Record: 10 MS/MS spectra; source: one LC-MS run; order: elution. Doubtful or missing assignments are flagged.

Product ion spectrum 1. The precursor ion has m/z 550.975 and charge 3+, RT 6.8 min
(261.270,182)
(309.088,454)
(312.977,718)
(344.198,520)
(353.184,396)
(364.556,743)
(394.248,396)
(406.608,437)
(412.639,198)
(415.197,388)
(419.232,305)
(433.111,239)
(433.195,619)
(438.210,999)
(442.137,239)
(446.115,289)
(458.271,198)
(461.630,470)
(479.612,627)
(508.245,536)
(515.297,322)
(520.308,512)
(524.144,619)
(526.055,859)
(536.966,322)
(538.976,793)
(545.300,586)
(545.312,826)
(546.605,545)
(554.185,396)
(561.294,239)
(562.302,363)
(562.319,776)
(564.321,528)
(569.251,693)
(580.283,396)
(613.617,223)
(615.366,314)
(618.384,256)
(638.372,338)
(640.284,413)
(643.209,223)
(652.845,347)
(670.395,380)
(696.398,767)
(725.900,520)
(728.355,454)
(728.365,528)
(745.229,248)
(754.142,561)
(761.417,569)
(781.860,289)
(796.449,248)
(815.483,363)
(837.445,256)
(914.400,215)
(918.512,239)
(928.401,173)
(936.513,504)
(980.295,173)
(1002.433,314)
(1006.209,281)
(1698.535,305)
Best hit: unassigned
Measured neutral mass: 1649.903 Da

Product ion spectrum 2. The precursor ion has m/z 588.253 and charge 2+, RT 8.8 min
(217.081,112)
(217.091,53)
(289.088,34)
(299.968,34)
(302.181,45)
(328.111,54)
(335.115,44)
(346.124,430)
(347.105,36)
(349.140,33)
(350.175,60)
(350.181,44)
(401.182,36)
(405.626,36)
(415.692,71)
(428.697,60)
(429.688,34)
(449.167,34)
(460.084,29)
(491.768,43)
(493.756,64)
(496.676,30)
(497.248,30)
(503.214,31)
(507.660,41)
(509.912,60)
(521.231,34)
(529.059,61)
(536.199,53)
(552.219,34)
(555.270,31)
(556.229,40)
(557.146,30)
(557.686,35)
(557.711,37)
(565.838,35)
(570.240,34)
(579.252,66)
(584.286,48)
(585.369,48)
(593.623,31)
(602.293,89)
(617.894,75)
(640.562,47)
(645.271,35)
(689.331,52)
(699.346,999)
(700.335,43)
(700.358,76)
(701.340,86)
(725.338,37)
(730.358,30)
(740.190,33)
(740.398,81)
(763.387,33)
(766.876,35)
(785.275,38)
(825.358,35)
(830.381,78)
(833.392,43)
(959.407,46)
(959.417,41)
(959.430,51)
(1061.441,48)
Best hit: SEEMPGERGSP (90%)
Mods: none
Calculated monoisotopic mass: 1174.4925 Da
Measured neutral mass: 1174.491 Da
Assigned peaks: 217.08: b2, 328.11: b3-H2O, 346.12: b3, 350.18: y7^2, 415.69: y8^2, 497.25: PGERG internal, 579.25: parent-H2O^2, 584.29: y6-H2O, 602.29: y6, 699.35: y7, 830.38: y8, 959.43: y9

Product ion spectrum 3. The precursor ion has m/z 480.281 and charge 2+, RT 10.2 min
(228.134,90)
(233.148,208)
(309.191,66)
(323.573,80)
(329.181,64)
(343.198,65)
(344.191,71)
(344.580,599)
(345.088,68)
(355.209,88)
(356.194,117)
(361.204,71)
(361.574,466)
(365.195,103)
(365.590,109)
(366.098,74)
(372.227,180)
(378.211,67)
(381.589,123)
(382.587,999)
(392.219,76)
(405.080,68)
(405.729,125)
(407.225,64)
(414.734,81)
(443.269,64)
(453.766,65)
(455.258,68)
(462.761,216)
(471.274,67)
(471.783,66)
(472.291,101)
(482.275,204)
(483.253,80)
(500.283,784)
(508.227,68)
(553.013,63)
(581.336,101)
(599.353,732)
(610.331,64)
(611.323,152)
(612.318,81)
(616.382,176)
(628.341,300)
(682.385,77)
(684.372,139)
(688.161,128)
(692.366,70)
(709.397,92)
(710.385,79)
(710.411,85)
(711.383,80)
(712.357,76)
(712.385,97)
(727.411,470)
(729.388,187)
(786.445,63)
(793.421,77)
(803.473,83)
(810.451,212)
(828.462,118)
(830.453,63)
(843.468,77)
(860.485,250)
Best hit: VGSKQVQTI (98%)
Mods: none
Calculated monoisotopic mass: 958.5447 Da
Measured neutral mass: 958.547 Da
Assigned peaks: 228.13: QV internal, 233.15: y2, 329.18: VQT internal, 343.20: y3-H2O, 355.21: b7-H2O^2, 356.19: QVQ internal, 361.20: y3, 372.23: b4, 405.73: b8-H2O^2, 414.73: b8^2, 471.27: parent-H2O^2, 472.29: a5, 482.28: b5-H2O, 483.25: b5-NH3, 500.28: b5, 581.34: b6-H2O, 599.35: b6, 709.40: b7-H2O, 710.39: b7-NH3, 727.41: b7, 786.45: y7-NH3, 803.47: y7, 810.45: b8-H2O, 828.46: b8, 843.47: y8-NH3, 860.49: y8

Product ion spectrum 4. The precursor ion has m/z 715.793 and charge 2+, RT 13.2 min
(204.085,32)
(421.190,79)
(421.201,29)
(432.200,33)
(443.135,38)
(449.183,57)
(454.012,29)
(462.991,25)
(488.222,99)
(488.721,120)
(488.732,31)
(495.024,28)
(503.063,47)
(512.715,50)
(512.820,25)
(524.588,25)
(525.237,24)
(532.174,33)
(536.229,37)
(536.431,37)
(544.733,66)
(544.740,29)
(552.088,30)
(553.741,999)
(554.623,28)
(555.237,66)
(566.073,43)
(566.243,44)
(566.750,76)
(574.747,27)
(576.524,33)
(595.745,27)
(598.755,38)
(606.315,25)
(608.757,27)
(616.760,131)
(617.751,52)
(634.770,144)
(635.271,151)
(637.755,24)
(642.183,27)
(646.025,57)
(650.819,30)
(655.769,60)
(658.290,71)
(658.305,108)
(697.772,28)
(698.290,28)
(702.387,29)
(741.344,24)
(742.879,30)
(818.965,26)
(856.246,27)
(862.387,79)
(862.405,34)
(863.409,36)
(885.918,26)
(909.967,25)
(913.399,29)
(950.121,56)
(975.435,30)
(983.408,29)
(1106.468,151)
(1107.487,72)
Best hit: unassigned
Measured neutral mass: 1429.571 Da

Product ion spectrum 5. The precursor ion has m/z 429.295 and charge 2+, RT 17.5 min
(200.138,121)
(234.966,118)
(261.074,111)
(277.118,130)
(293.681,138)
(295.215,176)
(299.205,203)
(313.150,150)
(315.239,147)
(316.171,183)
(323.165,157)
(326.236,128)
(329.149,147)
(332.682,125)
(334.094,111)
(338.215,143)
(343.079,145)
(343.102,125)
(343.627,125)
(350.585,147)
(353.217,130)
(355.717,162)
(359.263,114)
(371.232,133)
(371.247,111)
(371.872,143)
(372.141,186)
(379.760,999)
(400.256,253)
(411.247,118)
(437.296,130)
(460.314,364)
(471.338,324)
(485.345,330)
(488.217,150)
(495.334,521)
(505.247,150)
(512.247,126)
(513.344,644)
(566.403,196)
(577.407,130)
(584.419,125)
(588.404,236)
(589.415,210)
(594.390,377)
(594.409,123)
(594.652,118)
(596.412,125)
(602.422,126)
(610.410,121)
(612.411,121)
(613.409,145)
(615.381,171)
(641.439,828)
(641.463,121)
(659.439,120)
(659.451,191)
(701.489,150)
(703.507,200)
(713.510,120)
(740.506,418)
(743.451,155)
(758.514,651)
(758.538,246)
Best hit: VGIKTIKV (98%)
Mods: none
Calculated monoisotopic mass: 856.5746 Da
Measured neutral mass: 856.575 Da
Assigned peaks: 299.21: GIK internal, 359.26: y3, 371.25: y7-NH3^2, 379.76: y7^2, 400.26: GIKT internal, 460.31: y4, 588.40: y5, 594.39: b6-H2O, 612.41: b6, 701.49: y6, 740.51: b7, 758.51: y7

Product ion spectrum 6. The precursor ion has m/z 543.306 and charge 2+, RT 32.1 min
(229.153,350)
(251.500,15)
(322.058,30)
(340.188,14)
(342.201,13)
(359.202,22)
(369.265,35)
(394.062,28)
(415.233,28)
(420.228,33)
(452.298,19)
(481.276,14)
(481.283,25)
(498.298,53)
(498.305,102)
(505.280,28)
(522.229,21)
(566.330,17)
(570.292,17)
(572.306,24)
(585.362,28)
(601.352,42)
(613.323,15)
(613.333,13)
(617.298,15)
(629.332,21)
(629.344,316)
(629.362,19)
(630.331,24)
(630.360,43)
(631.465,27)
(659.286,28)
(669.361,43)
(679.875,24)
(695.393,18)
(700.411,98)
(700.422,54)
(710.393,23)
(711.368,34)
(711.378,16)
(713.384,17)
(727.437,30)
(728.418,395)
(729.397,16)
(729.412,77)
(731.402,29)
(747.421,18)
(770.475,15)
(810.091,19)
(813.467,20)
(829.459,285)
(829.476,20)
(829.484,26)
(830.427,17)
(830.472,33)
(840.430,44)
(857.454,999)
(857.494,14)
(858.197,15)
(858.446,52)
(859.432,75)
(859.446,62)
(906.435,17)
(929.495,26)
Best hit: RVLEMVEPL (98%)
Mods: none
Calculated monoisotopic mass: 1084.5951 Da
Measured neutral mass: 1084.597 Da
Assigned peaks: 229.15: y2, 340.19: y3-H2O, 342.20: VLE internal, 369.27: b3, 420.23: b7-H2O^2, 481.28: b4-NH3, 498.31: b4, 570.29: y5-H2O, 601.35: a5, 629.34: b5, 700.42: a6, 710.39: b6-H2O, 711.38: b6-NH3, 728.42: b6, 829.46: a7, 830.43: y7, 840.43: b7-NH3, 857.45: b7, 929.50: y8

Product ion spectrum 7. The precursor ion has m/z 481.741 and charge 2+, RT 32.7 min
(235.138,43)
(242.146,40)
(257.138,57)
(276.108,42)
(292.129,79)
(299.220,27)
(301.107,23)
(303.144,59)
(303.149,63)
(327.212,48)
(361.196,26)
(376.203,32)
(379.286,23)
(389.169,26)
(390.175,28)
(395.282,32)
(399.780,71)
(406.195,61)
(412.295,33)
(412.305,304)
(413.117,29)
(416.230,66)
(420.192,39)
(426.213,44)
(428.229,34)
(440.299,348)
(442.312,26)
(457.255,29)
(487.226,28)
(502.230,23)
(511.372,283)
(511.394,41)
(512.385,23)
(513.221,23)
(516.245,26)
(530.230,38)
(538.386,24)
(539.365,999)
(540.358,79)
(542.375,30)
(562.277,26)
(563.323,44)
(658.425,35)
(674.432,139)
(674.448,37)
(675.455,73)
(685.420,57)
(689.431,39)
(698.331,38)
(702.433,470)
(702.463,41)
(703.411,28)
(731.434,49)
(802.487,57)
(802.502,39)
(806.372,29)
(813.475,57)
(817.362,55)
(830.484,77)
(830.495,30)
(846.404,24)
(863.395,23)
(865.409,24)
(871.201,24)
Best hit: VGENFIHF (40%)
Measured neutral mass: 961.467 Da
Assigned peaks: 303.14: y2, 416.23: y3, 530.23: b5-NH3, 806.37: y6, 863.40: y7

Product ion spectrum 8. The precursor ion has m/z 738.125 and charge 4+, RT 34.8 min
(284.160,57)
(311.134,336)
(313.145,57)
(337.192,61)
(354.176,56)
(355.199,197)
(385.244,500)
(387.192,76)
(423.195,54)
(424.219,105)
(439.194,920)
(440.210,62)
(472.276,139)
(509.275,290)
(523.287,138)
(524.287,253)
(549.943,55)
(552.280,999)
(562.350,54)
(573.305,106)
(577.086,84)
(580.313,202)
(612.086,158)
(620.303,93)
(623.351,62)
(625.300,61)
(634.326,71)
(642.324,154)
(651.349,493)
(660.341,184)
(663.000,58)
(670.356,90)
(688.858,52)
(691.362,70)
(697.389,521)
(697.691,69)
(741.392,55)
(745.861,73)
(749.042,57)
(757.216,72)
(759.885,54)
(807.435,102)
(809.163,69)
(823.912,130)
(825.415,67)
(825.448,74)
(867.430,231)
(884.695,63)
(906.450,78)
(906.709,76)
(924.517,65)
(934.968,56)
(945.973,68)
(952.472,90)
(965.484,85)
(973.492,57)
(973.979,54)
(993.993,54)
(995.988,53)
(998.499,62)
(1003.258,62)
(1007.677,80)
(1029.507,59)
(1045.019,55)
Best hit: no reliable match
Measured neutral mass: 2948.471 Da

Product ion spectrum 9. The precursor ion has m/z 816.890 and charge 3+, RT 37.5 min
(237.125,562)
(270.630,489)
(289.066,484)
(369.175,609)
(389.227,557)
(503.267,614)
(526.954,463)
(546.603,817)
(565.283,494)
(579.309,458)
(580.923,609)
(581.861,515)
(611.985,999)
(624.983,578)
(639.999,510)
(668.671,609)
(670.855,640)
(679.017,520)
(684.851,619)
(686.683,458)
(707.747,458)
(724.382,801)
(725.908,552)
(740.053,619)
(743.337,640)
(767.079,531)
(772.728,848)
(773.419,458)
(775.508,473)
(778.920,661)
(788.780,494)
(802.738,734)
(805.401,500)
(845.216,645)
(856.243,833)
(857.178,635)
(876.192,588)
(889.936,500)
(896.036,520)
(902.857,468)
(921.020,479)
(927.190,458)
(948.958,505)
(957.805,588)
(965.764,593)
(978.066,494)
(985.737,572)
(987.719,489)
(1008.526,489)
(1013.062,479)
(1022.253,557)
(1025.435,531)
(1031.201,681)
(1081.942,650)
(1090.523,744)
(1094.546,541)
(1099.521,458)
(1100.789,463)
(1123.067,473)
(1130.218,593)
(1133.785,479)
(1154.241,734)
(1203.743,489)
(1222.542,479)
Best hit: no confident match
Measured neutral mass: 2447.648 Da

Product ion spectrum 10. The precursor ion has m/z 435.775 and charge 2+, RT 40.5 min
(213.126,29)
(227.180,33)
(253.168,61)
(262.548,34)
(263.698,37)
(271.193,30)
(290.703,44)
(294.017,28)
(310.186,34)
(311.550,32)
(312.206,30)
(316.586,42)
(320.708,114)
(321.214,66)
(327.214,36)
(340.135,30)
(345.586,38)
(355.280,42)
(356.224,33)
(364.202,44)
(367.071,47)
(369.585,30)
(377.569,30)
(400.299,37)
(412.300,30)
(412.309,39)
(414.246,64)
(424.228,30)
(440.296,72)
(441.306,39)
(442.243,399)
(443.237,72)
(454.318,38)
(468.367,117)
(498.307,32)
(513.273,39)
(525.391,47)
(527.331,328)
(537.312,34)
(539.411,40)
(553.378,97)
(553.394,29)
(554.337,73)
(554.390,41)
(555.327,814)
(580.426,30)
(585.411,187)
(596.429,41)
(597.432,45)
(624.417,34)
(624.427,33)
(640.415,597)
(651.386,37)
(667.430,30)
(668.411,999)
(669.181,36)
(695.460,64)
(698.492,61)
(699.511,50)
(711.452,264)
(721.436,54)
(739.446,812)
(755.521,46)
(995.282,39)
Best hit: DGLRLIAL (99%)
Mods: none
Calculated monoisotopic mass: 869.5335 Da
Measured neutral mass: 869.535 Da
Assigned peaks: 327.21: GLR internal, 414.25: a4, 424.23: b4-H2O, 442.24: b4, 454.32: RLIA internal, 527.33: a5, 537.31: b5-H2O, 555.33: b5, 585.41: y5, 640.42: a6, 651.39: b6-NH3, 668.41: b6, 698.49: y6, 711.45: a7, 721.44: b7-H2O, 739.45: b7, 755.52: y7

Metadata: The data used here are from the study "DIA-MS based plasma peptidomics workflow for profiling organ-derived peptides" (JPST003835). The biological material was derived from Mus musculus. The sample: material: plasma; extract: endogenous peptide extract. The peptides went into the measurement without being digested by a protease. Note that the instrument was timsTOF HT.